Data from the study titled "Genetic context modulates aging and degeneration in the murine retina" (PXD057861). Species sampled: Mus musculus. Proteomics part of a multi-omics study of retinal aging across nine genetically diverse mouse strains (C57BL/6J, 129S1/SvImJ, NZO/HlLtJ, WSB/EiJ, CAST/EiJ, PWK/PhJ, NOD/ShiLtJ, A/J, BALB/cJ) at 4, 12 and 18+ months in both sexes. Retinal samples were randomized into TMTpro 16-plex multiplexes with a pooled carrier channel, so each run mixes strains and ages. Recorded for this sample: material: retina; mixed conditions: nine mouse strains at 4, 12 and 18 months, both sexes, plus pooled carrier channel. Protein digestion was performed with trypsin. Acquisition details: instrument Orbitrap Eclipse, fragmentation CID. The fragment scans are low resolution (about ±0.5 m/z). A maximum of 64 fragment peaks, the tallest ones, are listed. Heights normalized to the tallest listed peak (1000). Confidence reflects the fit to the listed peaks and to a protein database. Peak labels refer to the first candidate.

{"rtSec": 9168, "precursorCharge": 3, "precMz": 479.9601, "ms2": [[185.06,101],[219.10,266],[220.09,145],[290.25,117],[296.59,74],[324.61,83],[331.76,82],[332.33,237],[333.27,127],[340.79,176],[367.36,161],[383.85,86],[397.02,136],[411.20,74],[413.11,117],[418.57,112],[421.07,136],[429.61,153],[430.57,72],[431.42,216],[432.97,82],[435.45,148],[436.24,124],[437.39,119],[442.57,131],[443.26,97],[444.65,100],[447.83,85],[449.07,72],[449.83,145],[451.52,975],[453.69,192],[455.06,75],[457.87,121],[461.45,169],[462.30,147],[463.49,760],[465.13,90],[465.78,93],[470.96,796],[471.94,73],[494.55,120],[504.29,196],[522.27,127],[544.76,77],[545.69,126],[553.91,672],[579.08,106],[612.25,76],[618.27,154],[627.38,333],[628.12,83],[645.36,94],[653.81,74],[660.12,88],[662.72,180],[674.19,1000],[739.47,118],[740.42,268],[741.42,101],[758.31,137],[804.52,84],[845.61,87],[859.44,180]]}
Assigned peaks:
451.52	y1 +K(+304.21)
553.91	y8++
627.38	y9++ +F
332.33	b3 +(+42.01)-AAF
431.42	b4 +V
645.36	b6 +TL
494.55	b10++
Best match: (+42.01)-AAFVTLLTGAK(+304.21)
Reliability: 99%
Modifications: acetylation on the N-terminus and a TMTpro tag on K11; Monoisotopic mass: 1436.8564 Da; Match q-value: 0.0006; Protein: aldose reductase (Akr1b10, Q8BIV6); Protein positions: 2-12; Taxon: Mus musculus; Neutral mass: 1436.858 Da; Order taken from the database: A1-A2, T5-L6, L7-A10